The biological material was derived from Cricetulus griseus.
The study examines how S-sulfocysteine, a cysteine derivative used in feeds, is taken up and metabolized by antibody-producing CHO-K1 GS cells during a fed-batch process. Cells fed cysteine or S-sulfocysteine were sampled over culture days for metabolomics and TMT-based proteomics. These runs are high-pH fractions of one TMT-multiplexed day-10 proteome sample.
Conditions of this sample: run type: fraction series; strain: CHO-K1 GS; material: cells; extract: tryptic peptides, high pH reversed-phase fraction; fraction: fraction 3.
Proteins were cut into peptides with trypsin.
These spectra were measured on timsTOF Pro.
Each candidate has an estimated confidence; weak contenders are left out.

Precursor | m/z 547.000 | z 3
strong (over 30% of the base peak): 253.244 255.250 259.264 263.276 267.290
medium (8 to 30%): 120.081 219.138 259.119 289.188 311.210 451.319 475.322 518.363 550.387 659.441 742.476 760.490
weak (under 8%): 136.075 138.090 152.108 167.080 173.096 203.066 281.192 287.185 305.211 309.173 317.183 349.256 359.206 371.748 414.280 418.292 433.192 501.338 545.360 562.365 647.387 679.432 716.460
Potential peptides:
1. [TMTpro]-LGALTAEEVK[TMTpro] [almost certain]
PTMs: a TMTpro tag on the N-terminus and a TMTpro tag on K10 | Calculated monoisotopic mass: 1637.9849 Da | Intensity explained: 18% | Backbone bonds with an ion: 6 of 9 | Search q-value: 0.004 | Protein match: KRR1 small subunit processome component (Krr1, A0A8C2QDP6) | Species: Cricetulus griseus | Neutral mass: 1637.978 Da
Peaks accounted for: 451.319: y1, 475.322: b2, 518.363: a3, 550.387: y2, 659.441: b4, 679.432: y3, 742.476: b5-H2O, 760.490: b5